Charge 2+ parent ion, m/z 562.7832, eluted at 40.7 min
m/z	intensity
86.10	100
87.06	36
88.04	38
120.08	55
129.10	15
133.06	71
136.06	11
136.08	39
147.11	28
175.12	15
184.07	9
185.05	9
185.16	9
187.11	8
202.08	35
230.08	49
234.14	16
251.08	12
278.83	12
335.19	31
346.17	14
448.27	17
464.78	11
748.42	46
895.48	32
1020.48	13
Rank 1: NDFSNVLTSK (prob. 99%)
Molecular formula: C48H77N13O18
Calculated mass: 1123.5510 Da
Mass error: +0.8 ppm
Share of listed intensity explained: 68%
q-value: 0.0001
Protein match: Pre-mRNA-splicing factor RSE1 (RSE1, Q04693)
Protein's organism: Saccharomyces cerevisiae
Precursor neutral mass: 1123.552 Da
Annotated peaks: 86.10 (imm L/I), 87.06 (a1+), 88.04 (imm D), 120.08 (imm F), 129.10 (y1-H2O+), 147.11 (y1+), 202.08 (a2+), 230.08 (b2+), 234.14 (y2+), 335.19 (y3+), 448.27 (y4+), 748.42 (y7+), 895.48 (y8+)

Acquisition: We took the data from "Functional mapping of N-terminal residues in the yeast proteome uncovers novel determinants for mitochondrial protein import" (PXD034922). The sample analysed here came from Saccharomyces cerevisiae. IgG affinity purification of protein A-tagged NAT subunits with ribosomes; overnight trypsin digestion; nanoLC C18 50 cm column, 98 min gradient; Q Exactive Plus, positive mode, Top20 data-dependent HCD. Experimental condition: strain: BY4741; material: cells; genotype: ARD1-protein A tagged; treatment: bait Ard1p (NatA); extract: IgG affinity purification of translating ribosomes (sel-TRAP). Proteins were proteolysed with trypsin. For these spectra the fragmentation method was HCD.